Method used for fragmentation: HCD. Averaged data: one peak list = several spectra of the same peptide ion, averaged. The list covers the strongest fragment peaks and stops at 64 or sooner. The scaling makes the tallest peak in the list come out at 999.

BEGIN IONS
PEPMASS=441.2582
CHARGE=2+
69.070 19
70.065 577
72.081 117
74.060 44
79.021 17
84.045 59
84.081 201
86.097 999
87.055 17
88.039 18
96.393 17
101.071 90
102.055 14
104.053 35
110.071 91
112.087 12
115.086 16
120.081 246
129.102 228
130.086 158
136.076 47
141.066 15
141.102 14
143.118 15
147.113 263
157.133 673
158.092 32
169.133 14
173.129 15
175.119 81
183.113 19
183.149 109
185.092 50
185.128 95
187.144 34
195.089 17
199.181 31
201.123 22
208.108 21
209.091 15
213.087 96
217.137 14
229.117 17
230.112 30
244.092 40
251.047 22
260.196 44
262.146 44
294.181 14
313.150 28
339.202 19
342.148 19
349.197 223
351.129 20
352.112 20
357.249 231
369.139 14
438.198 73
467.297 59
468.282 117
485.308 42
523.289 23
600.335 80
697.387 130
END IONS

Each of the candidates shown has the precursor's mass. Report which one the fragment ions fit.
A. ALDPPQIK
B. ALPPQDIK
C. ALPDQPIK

It is C, ALPDQPIK.

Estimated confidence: very strong, 99%
Peak annotations:
147.113 → y1 +K
260.196 → y2 +I
357.249 → y3 +P
485.308 → y4 +Q
600.335 → y5 +D
697.387 → y6 +P
349.197 → y6²⁺
185.128 → b2 +AL
129.102 → y1-H2O
130.086 → y1-NH3
467.297 → y4-H2O
468.282 → y4-NH3
157.133 → a2
185.092 → int. PD-CO
213.087 → int. PD
244.092 → int. DQ
339.202 → int. QPI
438.198 → int. PDQP
70.065 → imm P
84.045 → imm Q-NH3
84.081 → imm K-NH3
86.097 → imm L/I
88.039 → imm D
101.071 → imm Q